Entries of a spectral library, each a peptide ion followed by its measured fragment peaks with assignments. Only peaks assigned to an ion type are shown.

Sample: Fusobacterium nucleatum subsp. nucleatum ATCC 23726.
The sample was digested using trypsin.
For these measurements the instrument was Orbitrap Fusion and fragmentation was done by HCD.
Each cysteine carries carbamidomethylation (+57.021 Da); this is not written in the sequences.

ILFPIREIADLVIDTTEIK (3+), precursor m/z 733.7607
• 185.165: 0.16 <int LV-CO>
• 199.181: 1.00 <a2>
• 201.124: 0.60 <int DL-CO>
• 213.160: 0.09 <int LV>
• 227.176: 0.72 <b2>
• 229.119: 0.22 <int DL>
• 231.098: 0.08 <int TE>
• 260.198: 0.35 <y2>
• 314.135: 0.09 <int TTE-H2O>
• 332.146: 0.07 <int TTE>
• 371.230: 0.17 <y3-H2O>
• 374.244: 0.07 <b3>
• 389.241: 0.19 <y3>
• 447.173: 0.13 <int DTTE>
• 490.289: 0.13 <y4>
• 591.337: 0.39 <y5>
• 706.364: 0.51 <y6>
• 819.449: 0.72 <y7>
• 913.520: 0.32 <y16^2+>
• 918.517: 0.25 <y8>
• 987.054: 0.26 <y17^2+>
• 1031.600: 0.08 <y9>
• 1146.627: 0.08 <y10>
• 1168.674: 0.99 <b10>
• 1281.760: 0.26 <b11>
• 1380.827: 0.10 <b12>
Match confidence: 99%

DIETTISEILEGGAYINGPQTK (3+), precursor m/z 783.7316
• 187.072: 0.06 <int EG>
• 201.124: 1.00 <a2>
• 215.139: 0.10 <int TI>
• 217.082: 0.10 <int SE>
• 226.119: 0.09 <int PQ>
• 227.176: 0.04 <int IL>
• 229.119: 0.29 <b2>
• 243.134: 0.12 <int IE>
• 248.161: 0.09 <y2>
• 269.125: 0.06 <int NGP>
• 300.156: 0.05 <int LEG>
• 327.168: 0.04 <int PQT>
• 330.167: 0.15 <a3>
• 358.162: 0.13 <b3>
• 441.199: 0.06 <b4-H2O>
• 443.252: 0.05 <int ISEI>
• 459.210: 0.06 <b4>
• 473.273: 0.26 <y4>
• 512.283: 0.05 <y5-H2O>
• 530.295: 0.58 <y5>
• 542.247: 0.21 <b5-H2O>
• 560.257: 0.05 <b5>
• 627.314: 0.13 <y6-NH3>
• 644.338: 0.44 <y6>
• 655.331: 0.14 <b6-H2O>
• 673.340: 0.05 <b6>
• 740.399: 0.06 <y7-NH3>
• 757.423: 0.25 <y7>
• 871.407: 0.09 <b8-H2O>
• 903.461: 0.04 <y8-NH3>
• 920.486: 0.22 <y8>
• 984.490: 0.07 <b9-H2O>
• 991.523: 0.07 <y9>
• 1048.545: 0.10 <y10>
• 1088.541: 0.06 <y11-NH3>
• 1105.566: 0.29 <y11>
• 1216.599: 0.04 <y12-H2O>
• 1217.591: 0.05 <y12-NH3>
• 1234.608: 0.14 <y12>
• 1347.693: 0.07 <y13>
• 1348.690: 0.07 <y13 13C>
Match confidence: 99%